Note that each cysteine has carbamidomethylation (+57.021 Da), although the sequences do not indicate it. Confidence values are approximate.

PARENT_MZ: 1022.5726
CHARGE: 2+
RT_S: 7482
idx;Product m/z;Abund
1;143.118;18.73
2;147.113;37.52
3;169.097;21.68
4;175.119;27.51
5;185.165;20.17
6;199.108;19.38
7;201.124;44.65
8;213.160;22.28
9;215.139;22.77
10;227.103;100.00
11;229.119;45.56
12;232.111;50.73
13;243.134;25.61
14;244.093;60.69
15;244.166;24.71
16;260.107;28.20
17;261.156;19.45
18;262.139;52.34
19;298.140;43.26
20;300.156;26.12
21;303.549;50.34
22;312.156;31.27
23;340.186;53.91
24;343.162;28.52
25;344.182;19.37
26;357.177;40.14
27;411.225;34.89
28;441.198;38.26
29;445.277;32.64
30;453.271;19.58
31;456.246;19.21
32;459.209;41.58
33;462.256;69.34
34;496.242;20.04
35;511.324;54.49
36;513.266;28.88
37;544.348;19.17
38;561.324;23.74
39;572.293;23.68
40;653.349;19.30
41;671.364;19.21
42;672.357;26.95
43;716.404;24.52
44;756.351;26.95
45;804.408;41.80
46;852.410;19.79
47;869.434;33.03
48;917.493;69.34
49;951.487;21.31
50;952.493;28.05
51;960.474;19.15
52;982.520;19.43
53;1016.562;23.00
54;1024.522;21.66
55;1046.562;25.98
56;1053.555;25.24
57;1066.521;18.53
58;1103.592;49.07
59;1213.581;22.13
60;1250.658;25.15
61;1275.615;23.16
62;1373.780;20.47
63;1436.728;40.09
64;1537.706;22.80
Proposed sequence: DLTELVLTLGSQMVVLANK (prob. 99%)
Mods: none | Elemental formula: C90H158N22O29S | Bond coverage: 9 of 18 | Protein match: Pyrimidine-nucleoside phosphorylase (pdp, Q99SC3) | Position in protein: 267-285 | Neutral mass: 2043.131 Da
What each peak is:
229.119 → b(2)
201.124 → a(2)
459.209 → b(4)
441.198 → b(4)-H2O
147.113 → y(1)
445.277 → y(4)
312.156 → b(3)-H2O
1046.562 → y(10)
572.293 → b(5)
1373.780 → y(13)
261.156 → y(2)
344.182 → internal LTE
653.349 → b(6)-H2O
671.364 → b(6)
544.348 → y(5)

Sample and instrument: The origin of the sample is Staphylococcus aureus. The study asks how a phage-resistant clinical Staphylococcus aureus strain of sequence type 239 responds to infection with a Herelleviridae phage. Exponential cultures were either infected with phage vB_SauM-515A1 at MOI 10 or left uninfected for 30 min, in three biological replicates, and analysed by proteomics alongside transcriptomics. Conditions of this sample: strain: SA191REV (sequence type 239); material: cells; medium: LB. Protease used: trypsin. Note that the instrument was Q Exactive HF.